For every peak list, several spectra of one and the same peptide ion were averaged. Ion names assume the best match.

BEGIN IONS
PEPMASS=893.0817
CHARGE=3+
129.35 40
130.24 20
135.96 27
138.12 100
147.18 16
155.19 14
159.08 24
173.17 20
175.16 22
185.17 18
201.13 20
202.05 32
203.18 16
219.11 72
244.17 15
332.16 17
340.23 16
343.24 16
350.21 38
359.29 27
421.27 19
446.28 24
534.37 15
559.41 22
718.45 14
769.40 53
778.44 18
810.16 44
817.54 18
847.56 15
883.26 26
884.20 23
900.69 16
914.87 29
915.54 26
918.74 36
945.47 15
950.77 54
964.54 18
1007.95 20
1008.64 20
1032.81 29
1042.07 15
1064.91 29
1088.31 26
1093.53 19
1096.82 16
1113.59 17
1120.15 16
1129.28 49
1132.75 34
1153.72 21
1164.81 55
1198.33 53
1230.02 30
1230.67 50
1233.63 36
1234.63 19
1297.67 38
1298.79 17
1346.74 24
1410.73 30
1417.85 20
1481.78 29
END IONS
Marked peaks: {"y1": 175.16, "y3": 359.29, "y4": 446.28, "y5": 559.41, "y7": 817.54, "y8": 964.54, "y9": 1093.53, "y11": 1297.67, "y12": 1410.73, "y13": 1481.78, "y14++": 810.16, "y16++": 914.87, "y17++": 950.77, "y18++": 1007.95, "y19++": 1064.91, "y20++": 1129.28, "y21++": 1164.81, "y22++": 1230.02, "b2": 219.11, "b3": 350.21, "b4": 421.27, "b7": 778.44, "y2-H2O": 244.17, "y20-H2O++": 1120.15, "b2-H2O": 201.13, "b3-H2O": 332.16, "y11 iso1": 1298.79}
Possible peptides:
  AM(ox)MAELDAPLHALGFEM(ox)EELSPSR	very likely
Mods: oxidation on M2 and oxidation on M17
Theoretical neutral mass: 2676.2234 Da
Cleavages seen: 18 of 23
Residues the ladder does not order: A1-M2, P9-L10, G14-F15, P22-S23

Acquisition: Sample organism: Zea mays. Fragmentation technique: HCD. Fragment m/z values are accurate only to about 0.5.